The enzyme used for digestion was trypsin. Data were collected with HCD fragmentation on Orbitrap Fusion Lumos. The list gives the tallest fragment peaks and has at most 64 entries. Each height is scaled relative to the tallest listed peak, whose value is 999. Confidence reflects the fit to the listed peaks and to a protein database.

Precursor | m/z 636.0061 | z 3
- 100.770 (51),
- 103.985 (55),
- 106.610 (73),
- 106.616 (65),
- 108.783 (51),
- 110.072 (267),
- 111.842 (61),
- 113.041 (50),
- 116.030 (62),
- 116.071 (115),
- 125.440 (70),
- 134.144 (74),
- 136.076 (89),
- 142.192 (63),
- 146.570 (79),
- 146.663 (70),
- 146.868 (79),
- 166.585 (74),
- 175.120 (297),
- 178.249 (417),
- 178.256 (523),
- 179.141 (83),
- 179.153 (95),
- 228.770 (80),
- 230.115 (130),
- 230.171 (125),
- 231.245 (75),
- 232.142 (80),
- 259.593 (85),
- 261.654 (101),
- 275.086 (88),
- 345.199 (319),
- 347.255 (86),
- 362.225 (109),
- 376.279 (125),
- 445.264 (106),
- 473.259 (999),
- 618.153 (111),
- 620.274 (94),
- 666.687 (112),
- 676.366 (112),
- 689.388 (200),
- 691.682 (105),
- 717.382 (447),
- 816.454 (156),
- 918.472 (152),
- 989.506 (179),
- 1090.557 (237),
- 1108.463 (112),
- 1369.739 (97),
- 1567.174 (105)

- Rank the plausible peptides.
  [+229.1629]-DQPFVTAGANNHLHR
Match probability: 0.99

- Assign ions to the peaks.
  y1 at 175.120; y5 at 676.366; y8 at 918.472; y9 at 989.506; y10 at 1090.557; b1 at 345.199; b2 at 473.259; b4 at 717.382; b5 at 816.454; a2 at 445.264; a4 at 689.388; TAG internal at 230.115; imm(H) at 110.072; tag ion at 230.171

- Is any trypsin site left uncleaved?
  No, none.

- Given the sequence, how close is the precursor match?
  theoretical_mz=636.0009; error=+8.2 ppm.